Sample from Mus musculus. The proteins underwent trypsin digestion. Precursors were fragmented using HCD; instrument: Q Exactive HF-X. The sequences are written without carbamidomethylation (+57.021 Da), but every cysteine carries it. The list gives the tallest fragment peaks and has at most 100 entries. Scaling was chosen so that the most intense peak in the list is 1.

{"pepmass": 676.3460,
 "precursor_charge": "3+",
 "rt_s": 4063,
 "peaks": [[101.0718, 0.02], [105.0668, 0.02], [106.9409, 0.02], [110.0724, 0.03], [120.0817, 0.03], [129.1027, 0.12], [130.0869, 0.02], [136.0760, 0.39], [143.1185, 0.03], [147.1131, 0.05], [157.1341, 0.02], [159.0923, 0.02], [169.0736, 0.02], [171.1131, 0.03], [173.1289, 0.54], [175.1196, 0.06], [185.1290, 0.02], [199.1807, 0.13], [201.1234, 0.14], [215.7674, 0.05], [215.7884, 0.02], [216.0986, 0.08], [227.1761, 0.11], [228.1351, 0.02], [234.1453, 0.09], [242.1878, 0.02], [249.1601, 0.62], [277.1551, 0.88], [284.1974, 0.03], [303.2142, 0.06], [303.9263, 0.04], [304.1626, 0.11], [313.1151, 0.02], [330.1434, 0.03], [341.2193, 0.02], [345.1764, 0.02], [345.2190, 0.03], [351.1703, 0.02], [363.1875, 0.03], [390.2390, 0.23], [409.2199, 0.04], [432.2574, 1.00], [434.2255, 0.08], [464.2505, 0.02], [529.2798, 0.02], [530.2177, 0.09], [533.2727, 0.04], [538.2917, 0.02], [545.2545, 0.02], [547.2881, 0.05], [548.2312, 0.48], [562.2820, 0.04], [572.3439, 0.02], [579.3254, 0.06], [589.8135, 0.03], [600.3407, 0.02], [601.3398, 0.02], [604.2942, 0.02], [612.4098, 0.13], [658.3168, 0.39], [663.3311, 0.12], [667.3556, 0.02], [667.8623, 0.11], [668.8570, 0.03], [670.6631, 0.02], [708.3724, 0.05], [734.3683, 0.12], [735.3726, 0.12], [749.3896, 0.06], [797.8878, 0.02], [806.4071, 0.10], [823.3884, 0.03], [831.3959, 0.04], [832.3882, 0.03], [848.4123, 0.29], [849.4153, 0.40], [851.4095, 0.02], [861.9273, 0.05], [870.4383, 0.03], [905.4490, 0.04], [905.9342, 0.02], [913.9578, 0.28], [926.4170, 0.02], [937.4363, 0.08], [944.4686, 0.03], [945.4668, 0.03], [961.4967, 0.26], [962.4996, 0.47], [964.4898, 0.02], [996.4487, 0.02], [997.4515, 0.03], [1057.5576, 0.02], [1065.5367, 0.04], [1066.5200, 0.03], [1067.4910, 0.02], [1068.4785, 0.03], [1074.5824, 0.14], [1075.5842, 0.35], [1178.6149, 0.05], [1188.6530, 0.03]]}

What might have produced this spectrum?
{"SLSQNYGVLKNDEGIAYR": "99%"}

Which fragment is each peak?
immonium Q (101.0718), immonium Y (136.0760), a2 (173.1289), y1 (175.1196), b2 (201.1234), internal SQN (330.1434), y3 (409.2199), y9 2+ (533.2727), y5 (579.3254), y10 2+ (589.8135), y12 2+ (667.8623), p-NH3 3+ (670.6631), y6 (708.3724), y13 2+ (749.3896), y14-NH3 2+ (797.8878), y14 2+ (806.4071), y7 (823.3884), b8-H2O (831.3959), b8-NH3 (832.3882), b8 (849.4153), y15-NH3 2+ (861.9273), y15 2+ (870.4383), y16-NH3 2+ (905.4490), y16 2+ (913.9578), y8 (937.4363), b9-H2O (944.4686), b9-NH3 (945.4668), y17-H2O 2+ (961.4967), b9 (962.4996), y9 (1065.5367), y10 (1178.6149)
Probable co-eluting peptide: YLILNATQAESK [z=2] - y1 (147.1131), y2 (234.1453), b2 (277.1551), y3 (363.1875), b3 (390.2390), y4 (434.2255), y5 (562.2820), y6 (663.3311), y7 (734.3683), y8 (848.4123), y10 (1074.5824)